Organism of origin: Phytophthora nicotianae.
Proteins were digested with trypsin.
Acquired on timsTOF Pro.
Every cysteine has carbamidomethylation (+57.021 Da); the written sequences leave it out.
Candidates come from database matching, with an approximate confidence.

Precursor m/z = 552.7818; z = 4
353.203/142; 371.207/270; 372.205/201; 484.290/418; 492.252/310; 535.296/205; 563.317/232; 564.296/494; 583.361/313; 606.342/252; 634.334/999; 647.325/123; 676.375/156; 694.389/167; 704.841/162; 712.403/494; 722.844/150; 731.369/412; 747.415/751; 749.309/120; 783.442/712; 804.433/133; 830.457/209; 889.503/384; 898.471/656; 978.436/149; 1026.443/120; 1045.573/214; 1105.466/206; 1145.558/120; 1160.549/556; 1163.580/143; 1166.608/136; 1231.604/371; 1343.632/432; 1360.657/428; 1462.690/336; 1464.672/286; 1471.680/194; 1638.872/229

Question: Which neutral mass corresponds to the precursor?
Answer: It comes to 2207.098 Da, via (m/z − 1.00728) × 4.

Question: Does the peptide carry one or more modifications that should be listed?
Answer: No, none.

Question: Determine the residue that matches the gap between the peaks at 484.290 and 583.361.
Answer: The peaks are 99.071 apart, matching valine (V) with residue mass 99.068.

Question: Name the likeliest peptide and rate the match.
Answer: APSHVAALTEADFDAEVIHSK (confidence 0.99)

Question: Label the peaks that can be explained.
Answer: 634.334 (b7) | 747.415 (b8) | 783.442 (y7) | 898.471 (y8) | 712.403 (y6) | 1343.632 (y12-NH3) | 1360.657 (y12) | 484.290 (y4) | 1231.604 (y11) | 583.361 (y5) | 371.207 (y3) | 606.342 (a7) | 830.457 (b9-H2O) | 694.389 (y6-H2O) | 722.844 (y13-NH3^2+) | 1163.580 (b12) | 1145.558 (b12-H2O)

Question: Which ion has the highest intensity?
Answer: m/z 634.334: b7, the first 7 residues (APSHVAA), charge 1+.

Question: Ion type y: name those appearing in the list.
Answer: y3, y4, y5, y6, y7, y8, y11 and y12.